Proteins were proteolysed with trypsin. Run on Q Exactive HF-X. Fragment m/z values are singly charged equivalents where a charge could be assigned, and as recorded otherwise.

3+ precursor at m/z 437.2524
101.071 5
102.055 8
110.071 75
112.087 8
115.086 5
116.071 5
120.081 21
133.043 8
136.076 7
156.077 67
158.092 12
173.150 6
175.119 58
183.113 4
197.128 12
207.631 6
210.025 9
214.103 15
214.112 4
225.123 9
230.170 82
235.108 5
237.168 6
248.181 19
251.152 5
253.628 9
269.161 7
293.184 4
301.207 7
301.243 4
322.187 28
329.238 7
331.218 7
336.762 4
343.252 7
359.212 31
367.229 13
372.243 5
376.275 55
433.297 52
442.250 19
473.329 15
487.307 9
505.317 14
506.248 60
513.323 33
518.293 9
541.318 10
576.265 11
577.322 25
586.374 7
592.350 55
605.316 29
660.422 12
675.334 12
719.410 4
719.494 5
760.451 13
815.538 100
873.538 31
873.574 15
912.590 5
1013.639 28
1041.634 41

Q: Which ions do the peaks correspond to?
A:
376.275  y1+ +K[TMT6plex]
505.317  y2+ +E
592.350  y3+ +S
359.212  b1+ +[TMT6plex]-E
506.248  b2+ +M[Oxidation]
605.316  b3+ +V
487.307  y2-H2O+
442.250  b2-CH4SO+
541.318  b3-CH4SO+
331.218  a1+
577.322  a3+
102.055  imm E
230.170  tag ion

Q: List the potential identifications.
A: [TMT6plex]-EM[Oxidation]VLSEK[TMT6plex] - very strong

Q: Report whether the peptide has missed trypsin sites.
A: Missed sites: 0.

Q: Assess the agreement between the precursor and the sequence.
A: Calculated m/z: 437.2528; error: -0.8 ppm.